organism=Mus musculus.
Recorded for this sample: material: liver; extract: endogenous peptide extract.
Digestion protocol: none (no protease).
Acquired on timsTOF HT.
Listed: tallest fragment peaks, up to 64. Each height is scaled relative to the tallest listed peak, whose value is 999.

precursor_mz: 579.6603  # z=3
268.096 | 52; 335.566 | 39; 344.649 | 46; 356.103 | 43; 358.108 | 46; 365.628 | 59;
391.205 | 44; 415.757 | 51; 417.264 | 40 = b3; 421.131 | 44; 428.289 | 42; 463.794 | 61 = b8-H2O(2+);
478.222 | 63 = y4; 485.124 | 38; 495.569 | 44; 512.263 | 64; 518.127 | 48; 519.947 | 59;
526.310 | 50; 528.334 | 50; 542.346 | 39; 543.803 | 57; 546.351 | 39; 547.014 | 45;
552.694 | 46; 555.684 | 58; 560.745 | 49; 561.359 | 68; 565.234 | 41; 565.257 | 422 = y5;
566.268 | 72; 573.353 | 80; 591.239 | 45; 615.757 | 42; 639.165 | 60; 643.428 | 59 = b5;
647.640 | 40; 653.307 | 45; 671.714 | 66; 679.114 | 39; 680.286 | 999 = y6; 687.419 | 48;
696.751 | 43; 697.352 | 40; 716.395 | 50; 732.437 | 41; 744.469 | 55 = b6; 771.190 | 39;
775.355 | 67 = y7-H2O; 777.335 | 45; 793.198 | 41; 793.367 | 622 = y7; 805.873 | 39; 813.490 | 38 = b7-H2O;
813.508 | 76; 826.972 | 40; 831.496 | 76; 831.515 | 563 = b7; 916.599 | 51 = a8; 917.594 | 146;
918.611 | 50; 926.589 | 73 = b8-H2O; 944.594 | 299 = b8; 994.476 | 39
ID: FIRLLTSILDSSERS
Confidence: 99%
Modified residues: none; Mass error: +7.0 ppm; Intensity explained: 57%; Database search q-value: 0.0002; Precursor neutral mass: 1735.959 Da